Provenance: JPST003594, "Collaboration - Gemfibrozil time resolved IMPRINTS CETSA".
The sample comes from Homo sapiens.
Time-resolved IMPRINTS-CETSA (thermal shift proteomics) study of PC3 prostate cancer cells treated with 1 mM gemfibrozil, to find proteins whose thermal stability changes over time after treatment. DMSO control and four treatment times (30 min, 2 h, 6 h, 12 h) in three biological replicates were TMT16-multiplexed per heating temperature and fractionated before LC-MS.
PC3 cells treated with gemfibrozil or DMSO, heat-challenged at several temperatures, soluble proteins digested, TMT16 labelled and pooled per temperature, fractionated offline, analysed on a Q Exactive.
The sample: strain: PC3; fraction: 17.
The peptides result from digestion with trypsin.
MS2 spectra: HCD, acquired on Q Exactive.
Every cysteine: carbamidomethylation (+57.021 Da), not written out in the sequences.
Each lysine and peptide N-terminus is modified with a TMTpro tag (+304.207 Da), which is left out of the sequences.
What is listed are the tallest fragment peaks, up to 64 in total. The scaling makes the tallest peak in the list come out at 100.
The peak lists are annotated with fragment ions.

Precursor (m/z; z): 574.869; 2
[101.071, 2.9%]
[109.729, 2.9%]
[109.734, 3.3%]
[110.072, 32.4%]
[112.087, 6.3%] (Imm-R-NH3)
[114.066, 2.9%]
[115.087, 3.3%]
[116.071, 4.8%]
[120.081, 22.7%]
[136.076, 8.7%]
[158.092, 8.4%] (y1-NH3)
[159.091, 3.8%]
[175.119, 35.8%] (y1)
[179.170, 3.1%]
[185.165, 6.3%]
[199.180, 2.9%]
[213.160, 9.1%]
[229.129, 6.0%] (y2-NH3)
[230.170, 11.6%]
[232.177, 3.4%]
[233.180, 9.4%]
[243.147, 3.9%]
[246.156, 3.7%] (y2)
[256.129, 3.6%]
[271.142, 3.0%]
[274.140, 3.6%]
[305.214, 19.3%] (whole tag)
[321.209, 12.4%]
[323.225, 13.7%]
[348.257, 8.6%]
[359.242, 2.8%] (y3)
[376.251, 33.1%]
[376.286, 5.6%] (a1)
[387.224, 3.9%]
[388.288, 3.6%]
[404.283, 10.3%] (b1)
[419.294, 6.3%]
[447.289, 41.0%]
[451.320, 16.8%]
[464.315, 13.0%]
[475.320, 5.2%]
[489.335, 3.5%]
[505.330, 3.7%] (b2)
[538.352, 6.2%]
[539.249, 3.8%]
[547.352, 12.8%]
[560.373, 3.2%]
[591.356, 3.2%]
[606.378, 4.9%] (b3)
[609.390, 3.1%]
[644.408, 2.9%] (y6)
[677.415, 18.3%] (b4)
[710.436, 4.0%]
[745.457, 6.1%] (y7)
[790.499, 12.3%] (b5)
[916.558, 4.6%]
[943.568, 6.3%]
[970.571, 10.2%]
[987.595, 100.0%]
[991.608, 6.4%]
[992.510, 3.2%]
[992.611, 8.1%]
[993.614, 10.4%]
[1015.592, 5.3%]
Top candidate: VTTALLAR, confident
Matched intensity: 23%
Bonds covered: 7 of 7
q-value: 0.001
Protein: Spermatogenesis-associated protein 20 (SPATA20, Q8TB22)
Position in protein: 219-226
Protein's organism: Homo sapiens